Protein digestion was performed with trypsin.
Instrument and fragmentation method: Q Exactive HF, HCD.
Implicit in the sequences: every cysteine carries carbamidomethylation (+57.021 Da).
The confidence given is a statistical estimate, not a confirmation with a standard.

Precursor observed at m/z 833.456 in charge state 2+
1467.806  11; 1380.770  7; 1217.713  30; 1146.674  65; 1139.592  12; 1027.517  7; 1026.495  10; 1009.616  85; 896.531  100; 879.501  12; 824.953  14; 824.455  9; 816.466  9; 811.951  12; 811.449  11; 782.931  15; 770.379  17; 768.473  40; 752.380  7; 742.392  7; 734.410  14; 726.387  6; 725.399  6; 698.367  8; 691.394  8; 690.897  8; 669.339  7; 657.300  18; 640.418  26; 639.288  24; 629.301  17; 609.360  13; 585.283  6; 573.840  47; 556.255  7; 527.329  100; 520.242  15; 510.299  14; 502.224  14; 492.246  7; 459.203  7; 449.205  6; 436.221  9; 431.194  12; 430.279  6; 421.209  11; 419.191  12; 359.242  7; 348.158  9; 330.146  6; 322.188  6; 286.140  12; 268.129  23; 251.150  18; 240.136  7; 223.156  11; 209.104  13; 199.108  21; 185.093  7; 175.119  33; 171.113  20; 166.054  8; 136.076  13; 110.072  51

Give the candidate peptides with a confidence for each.
1) TPSYAHLQQIPAAIR - 0.99

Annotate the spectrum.
immonium H at 110.072, immonium Y at 136.076, a2 at 171.113, y1 at 175.119, internal PS at 185.093, b2 at 199.108, internal AH at 209.104, internal HL-CO at 223.156, internal PAA at 240.136, internal HL at 251.150, b3-H2O at 268.129, b3 at 286.140, internal AHL at 322.188, internal PSY-H2O at 330.146, internal PSY at 348.158, y3 at 359.242, internal PSYA at 419.191, a4 at 421.209, y4 at 430.279, b4-H2O at 431.194, b4 at 449.205, internal SYAH at 459.203, a5 at 492.246, b5-H2O at 502.224, y5-NH3 at 510.299, b5 at 520.242, y5 at 527.329, internal PSYAH at 556.255, y10 2+ at 573.840, y11 2+ at 609.360, a6 at 629.301, b6-H2O at 639.288, y6 at 640.418, b6 at 657.300, internal PSYAHL at 669.339, y12 2+ at 690.897, y12 2+ isotope at 691.394, y13-H2O 2+ at 725.399, y13 2+ at 734.410, a7 at 742.392, b7-H2O at 752.380, y7 at 768.473, b7 at 770.379, y14 2+ at 782.931, parent-H2O 2+ at 824.455, parent-NH3 2+ at 824.953, y8-NH3 at 879.501, y8 at 896.531, y9 at 1009.616, b9 at 1026.495, b10 at 1139.592, y10 at 1146.674, y11 at 1217.713, y12 at 1380.770, y13 at 1467.806

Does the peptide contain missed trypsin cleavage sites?
No site was missed.